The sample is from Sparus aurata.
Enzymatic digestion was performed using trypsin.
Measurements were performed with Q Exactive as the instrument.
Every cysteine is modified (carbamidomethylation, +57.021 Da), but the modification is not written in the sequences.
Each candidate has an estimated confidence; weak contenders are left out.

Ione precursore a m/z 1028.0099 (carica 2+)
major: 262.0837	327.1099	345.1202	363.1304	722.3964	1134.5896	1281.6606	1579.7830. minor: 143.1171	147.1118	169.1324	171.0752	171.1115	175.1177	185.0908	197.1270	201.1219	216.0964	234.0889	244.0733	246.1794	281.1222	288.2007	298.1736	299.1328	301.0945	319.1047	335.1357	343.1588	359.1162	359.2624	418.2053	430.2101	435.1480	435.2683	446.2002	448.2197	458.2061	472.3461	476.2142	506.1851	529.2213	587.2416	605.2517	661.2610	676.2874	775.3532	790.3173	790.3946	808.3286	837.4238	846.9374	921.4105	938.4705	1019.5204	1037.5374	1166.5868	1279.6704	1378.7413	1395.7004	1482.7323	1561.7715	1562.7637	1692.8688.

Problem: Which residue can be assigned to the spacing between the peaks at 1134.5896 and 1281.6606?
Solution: The gap is 147.0710, which matches phenylalanine (F), residue mass 147.0684.

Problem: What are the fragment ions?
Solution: 175.1177 [y1 +R], 288.2007 [y2 +L], 435.2683 [y3 +F], 722.3964 [y6 +GMV], 837.4238 [y7 +D], 938.4705 [y8 +T], 1037.5374 [y9 +V], 1134.5896 [y10 +P], 1281.6606 [y11 +F], 1395.7004 [y12 +N], 1482.7323 [y13 +S], 1579.7830 [y14 +P], 790.3946 [y14(2+)], 1692.8688 [y15 +L], 846.9374 [y15(2+)], 262.0837 [b2 +CT], 363.1304 [b3 +T], 476.2142 [b4 +L], 921.4105 [b8], 1019.5204 [y9-18], 1561.7715 [y14-18], 1562.7637 [y14-17], 244.0733 [b2-18], 345.1202 [b3-18], 458.2061 [b4-18], 234.0889 [a2], 335.1357 [a3], 448.2197 [a4], 169.1324 [PV-28 internal], 185.0908 [PS internal], 197.1270 [PV internal], 201.1219 [VT internal], 281.1222 [PSN-18 internal], 298.1736 [LPS internal], 299.1328 [PSN internal], 446.2002 [PSNF internal]

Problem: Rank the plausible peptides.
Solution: CTTLPSNFPVTDGMVFLR - 0.99